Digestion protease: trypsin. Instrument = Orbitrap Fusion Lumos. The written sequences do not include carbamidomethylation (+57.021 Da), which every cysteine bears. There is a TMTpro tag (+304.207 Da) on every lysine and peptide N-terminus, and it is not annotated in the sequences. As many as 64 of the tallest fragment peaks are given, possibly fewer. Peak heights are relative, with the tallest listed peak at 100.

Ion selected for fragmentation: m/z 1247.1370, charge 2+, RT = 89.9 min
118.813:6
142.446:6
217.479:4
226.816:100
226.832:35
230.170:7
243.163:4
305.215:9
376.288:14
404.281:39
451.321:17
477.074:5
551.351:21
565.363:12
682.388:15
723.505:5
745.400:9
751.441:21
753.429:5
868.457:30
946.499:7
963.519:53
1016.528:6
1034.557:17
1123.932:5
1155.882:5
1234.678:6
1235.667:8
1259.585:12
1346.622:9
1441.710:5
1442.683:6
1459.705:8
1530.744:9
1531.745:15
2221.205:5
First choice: VFMADFEDSLAPDWNK
Confidence in the match: 99%
Competing matches: none close
Modified residues: only the fixed ones | Chemical formula: C102[13C]14H171N21[15N]4O33S | Theoretical neutral mass: 2492.2543 Da | Share of listed intensity explained: 60% | Cleavages seen: 12 of 15 | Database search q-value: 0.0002 | Order not shown by the fragments: F6-D8, P12-D13
Labelled peaks: cleaved tag 305.215 | a1+ 376.288 | b1+ 404.281 | y1+ 451.321 | b2+ 551.351 | y2+ 565.363 | b3+ 682.388 | y3+ 751.441 | b4+ 753.429 | b5+ 868.457 | y5-NH3+ 946.499 | y5+ 963.519 | y6+ 1034.557 | y8+ 1234.678 | b8+ 1259.585 | b9+ 1346.622 | b10-H2O+ 1441.710 | b10+ 1459.705 | b11+ 1530.744 | b11+ isotope 1531.745